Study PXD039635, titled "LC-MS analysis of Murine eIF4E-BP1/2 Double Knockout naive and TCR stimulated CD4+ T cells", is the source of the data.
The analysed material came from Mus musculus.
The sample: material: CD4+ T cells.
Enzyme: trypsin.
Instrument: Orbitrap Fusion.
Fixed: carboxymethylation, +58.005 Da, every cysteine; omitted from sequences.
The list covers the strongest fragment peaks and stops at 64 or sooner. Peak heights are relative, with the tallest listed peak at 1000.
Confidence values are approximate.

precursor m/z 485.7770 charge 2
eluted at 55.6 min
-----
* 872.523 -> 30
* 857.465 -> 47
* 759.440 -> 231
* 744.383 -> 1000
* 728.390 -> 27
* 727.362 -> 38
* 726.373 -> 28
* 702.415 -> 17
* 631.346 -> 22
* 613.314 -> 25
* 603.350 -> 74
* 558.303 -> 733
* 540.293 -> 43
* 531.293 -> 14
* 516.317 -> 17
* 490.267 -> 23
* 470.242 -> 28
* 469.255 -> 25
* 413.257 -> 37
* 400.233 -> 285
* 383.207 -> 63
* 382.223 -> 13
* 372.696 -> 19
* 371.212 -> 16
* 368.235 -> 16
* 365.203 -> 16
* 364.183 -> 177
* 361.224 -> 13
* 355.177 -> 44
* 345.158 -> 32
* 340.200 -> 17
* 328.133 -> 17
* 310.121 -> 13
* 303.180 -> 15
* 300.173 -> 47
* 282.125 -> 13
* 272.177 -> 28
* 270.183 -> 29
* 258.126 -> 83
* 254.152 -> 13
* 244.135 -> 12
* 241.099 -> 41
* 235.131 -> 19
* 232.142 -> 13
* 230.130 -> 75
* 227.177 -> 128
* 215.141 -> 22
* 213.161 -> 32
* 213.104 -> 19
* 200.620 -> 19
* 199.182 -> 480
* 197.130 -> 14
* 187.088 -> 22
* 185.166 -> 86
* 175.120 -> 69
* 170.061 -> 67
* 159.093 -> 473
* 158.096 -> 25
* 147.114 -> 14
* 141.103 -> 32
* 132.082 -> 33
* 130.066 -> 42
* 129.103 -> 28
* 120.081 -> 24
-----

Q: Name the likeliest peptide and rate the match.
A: LLWASPAGR
Conf.: 99%
Could also be: n/a

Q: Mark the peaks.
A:
y1 175.12
y2 232.14
y3 303.18
y4 400.23
y4 2+ 200.62
y5 2+ 244.14
y6 558.30
y7 744.38
y7 2+ 372.70
y8 857.47
b2 227.18
b3 413.26
y1-NH3 158.10
y4-H2O 382.22
y4-NH3 383.21
y5-H2O 469.26
y5-NH3 470.24
y5-H2O 2+ 235.13
y6-H2O 540.29
y7-H2O 726.37
y7-NH3 727.36
y7-NH3 2+ 364.18
a2 199.18
internal-WA-CO 230.13
internal-WA 258.13
internal-LW-CO 272.18
internal-LW 300.17
internal-WAS 345.16
internal-LWA 371.21
immonium W 159.09

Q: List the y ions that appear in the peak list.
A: y1, y2, y3, y4, y5, y6, y7 and y8.

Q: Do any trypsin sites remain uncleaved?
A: Missed sites: 0.

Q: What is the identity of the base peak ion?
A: m/z 744.383 is identified as y7, representing the last 7 residues (WASPAGR), charge 1+.

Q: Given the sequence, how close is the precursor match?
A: From the calculated m/z, 485.7771, an error of -0.2 ppm follows.